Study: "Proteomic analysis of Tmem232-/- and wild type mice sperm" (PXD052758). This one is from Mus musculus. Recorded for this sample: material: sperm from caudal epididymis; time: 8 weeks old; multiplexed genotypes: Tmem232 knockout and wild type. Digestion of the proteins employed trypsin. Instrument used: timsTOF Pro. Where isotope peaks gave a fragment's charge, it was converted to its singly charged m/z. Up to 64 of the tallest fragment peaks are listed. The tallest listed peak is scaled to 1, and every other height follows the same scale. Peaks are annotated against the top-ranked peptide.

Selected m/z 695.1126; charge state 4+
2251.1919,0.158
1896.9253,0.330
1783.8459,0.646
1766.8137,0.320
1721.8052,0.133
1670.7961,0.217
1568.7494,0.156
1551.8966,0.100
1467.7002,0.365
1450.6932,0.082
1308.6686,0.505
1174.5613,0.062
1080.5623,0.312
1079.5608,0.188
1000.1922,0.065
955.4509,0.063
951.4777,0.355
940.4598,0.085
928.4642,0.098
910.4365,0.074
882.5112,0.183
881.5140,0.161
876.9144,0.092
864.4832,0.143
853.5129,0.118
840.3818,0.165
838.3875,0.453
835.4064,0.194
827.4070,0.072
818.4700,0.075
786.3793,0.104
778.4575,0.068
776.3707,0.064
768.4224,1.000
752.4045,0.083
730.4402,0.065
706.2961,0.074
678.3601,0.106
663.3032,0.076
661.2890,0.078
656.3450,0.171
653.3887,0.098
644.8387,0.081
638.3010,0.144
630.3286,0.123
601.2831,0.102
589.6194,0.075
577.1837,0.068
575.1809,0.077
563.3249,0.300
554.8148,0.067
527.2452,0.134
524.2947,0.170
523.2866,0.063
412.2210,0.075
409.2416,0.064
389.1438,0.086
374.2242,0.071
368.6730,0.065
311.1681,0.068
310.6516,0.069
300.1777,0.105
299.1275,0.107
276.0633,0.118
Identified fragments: 768.4224 = b7, 1783.8459 = y15, 838.3875 = y7, 1467.7002 = y12, 951.4777 = y8, 1896.9253 = y16, 1766.8137 = y15-NH3, 563.3249 = y5, 835.4064 = y14 2+, 1079.5608 = y9, 881.5140 = b8, 1568.7494 = y13, 864.4832 = b8-NH3, 853.5129 = a8, 276.0633 = int(C(+57.02)D), 678.3601 = y6, 940.4598 = y16-NH3 2+, 1450.6932 = y12-NH3, 412.2210 = int(PSNL), 554.8148 = b10 2+, 776.3707 = y13-NH3 2+, 523.2866 = b5-H2O
Likeliest peptide: DLKPSNLLLNTTC(+57.02)DLKIC(+57.02)DFGLAR [45%]; else DLKPSNLLINTTC(+57.02)DLKIC(+57.02)DFGLAR [45%]
Mass alone cannot separate the I and L versions.